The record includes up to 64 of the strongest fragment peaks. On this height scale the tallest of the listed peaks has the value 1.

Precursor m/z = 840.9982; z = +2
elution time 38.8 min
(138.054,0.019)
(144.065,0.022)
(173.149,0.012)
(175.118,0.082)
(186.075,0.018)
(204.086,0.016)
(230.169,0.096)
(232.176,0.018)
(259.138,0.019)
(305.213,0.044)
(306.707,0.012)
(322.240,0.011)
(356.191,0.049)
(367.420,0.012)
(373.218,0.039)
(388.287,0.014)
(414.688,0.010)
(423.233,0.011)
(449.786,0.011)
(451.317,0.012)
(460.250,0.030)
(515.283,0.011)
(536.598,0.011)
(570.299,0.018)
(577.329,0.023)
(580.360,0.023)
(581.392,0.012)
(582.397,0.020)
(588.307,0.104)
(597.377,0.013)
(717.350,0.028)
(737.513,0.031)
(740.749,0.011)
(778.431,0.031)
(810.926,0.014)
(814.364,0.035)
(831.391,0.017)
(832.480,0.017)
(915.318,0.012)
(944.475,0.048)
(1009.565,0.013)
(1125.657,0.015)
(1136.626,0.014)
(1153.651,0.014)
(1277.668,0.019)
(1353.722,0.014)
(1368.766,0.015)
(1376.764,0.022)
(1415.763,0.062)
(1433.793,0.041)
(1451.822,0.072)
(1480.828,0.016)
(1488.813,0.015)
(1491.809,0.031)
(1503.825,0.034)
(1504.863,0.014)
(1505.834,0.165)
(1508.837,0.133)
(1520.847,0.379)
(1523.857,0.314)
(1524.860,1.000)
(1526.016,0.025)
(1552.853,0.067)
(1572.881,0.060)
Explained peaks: y1 175.12; y3 373.22; y4 460.25; y5 588.31; y6 717.35; y7 831.39; y8 944.48; b1 737.51; y2-NH3 259.14; y3-NH3 356.19; y5-H2O 570.30; y7-NH3 814.36; parent-NH3^2+ 832.48; cleaved tag 305.21
Peptide: [TMTpro]-K[TMTpro]LNEQSPTR, probability 90%
Elemental formula: C60[13C]14H127N17[15N]4O22
Calculated mass: 1679.9816 Da
Precursor mass error: +0.2 ppm
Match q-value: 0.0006
Order not fixed by the main ion series: P7-T8

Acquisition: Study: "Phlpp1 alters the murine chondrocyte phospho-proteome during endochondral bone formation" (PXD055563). The biological source of the sample is Mus musculus. Digested with trypsin. Data acquired on Orbitrap Fusion Lumos.